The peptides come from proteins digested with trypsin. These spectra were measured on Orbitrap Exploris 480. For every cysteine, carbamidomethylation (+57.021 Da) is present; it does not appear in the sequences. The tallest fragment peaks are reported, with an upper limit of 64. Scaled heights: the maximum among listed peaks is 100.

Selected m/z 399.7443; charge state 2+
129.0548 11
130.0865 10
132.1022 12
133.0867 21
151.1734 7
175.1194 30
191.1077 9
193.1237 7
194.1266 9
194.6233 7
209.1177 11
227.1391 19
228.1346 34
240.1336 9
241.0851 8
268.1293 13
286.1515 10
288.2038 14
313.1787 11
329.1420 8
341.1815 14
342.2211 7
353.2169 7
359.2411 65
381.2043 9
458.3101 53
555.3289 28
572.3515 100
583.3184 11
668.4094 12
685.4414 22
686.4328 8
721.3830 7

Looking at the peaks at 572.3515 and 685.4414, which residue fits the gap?
A residue mass of 113.0841, that of leucine or isoleucine (L/I), matches the observed gap of 113.0899.

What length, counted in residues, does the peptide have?
It contains 7 residues.

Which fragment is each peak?
y1 = 175.1194, y2 = 288.2038, y3 = 359.2411, y4 = 458.3101, y5 = 572.3515, y6 = 685.4414, b2 = 227.1391, b3 = 341.1815, y5-NH3 = 555.3289, y6-NH3 = 668.4094, int(LN) = 228.1346

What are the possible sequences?
[+42.0106]-ALNVALR [0.99]